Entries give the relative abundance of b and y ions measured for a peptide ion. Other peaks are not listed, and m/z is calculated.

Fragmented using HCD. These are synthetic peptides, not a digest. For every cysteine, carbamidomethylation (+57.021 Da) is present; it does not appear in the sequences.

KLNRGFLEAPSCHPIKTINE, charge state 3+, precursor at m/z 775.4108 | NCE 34
<peaks>
{148.060, 63} y1
{242.186, 17} b2
{262.103, 100} y2
{358.714, 9} b6++
{375.187, 8} y3
{415.256, 25} b7++
{476.267, 6} y8++
{479.777, 51} b8++
{512.330, 10} b4
{515.296, 70} b9++
{556.282, 4} y9++
{563.822, 15} b10++
{604.330, 29} y5
{607.338, 17} b11++
{648.324, 22} y11++
{683.843, 9} y12++
{687.353, 23} b12++
{716.420, 12} b6
{717.414, 12} y6
{755.883, 74} b13++
{804.409, 25} b14++
{804.906, 17} y14++
{814.467, 70} y7
{860.951, 41} b15++
{924.999, 26} b16++
{951.526, 9} y8
{958.547, 75} b8
{975.523, 16} b17++
{1029.584, 69} b9
{1032.065, 13} b18++
{1089.086, 8} b19++
{1213.669, 6} b11
{1295.641, 7} y11
{1373.699, 7} b12
</peaks>

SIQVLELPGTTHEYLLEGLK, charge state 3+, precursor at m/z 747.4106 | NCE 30
<peaks>
{147.113, 9} y1
{159.113, 1} y3++
{201.123, 27} b2
{260.197, 2} y2
{317.218, 7} y3
{329.182, 45} b3
{428.250, 17} b4
{446.261, 4} y4
{541.334, 1} b5
{551.301, 3} y9++
{559.345, 2} y5
{601.824, 2} y10++
{670.377, 4} b6
{680.859, 4} y12++
{729.385, 100} y13++
{785.927, 24} y14++
{835.492, 3} y7
{841.443, 11} b15++
{850.449, 19} y15++
{897.985, 2} b16++
{906.991, 29} y16++
{956.525, 14} y17++
{964.535, 7} y8
{1020.554, 6} y18++
{1101.594, 3} y9
{1202.642, 3} y10
{1360.711, 3} y12
{1457.763, 15} y13
</peaks>

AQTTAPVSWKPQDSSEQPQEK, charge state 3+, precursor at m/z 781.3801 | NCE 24
<peaks>
{200.103, 19} b2
{301.151, 7} b3
{473.235, 10} b5
{501.267, 6} y4
{629.325, 3} y5
{636.789, 4} y11++
{700.836, 5} y12++
{793.876, 3} y13++
{837.392, 8} y14++
{886.926, 3} y15++
{932.432, 3} y8
{935.453, 100} y16++
{970.971, 18} y17++
{1021.495, 22} y18++
{1072.019, 46} y19++
{1272.570, 12} y11
</peaks>